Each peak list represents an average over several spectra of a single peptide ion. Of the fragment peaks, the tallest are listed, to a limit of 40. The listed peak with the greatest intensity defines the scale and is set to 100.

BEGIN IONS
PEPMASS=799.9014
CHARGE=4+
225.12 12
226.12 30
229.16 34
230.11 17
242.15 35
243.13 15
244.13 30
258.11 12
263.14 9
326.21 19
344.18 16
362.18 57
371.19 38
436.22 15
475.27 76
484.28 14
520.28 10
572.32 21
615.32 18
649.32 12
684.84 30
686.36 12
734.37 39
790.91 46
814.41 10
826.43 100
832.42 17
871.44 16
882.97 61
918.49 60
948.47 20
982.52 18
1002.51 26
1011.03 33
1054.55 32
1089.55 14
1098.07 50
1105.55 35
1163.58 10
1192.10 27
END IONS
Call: IQELMAQGMSSGQAIALVAEELRANHSGER, almost certain
PTMs: none | Elemental formula: C132H222N42O46S2 | Bonds covered: 19 of 29 | Source protein: UPF0181 protein YoaH (yoaH, P67338) | Residues: 20-49 | Order taken from the database: I1-Q2, L22-R30
Annotation:
520.28  y9^2+
649.32  y11^2+
684.84  y12^2+
734.37  y13^2+
790.91  y14^2+
826.43  y15^2+
882.97  y16^2+
918.49  y17^2+
982.52  y18^2+
1011.03  y19^2+
1054.55  y20^2+
1098.07  y21^2+
1163.58  y22^2+
1192.10  y23^2+
242.15  b2
371.19  b3
484.28  b4
615.32  b5
686.36  b6
814.41  b7
871.44  b8
1089.55  y21-NH3^2+
225.12  b2-NH3
230.11  QE-CO internal
243.13  EL internal
258.11  QE internal

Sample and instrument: Taxonomy: Escherichia coli. Method used for fragmentation: HCD.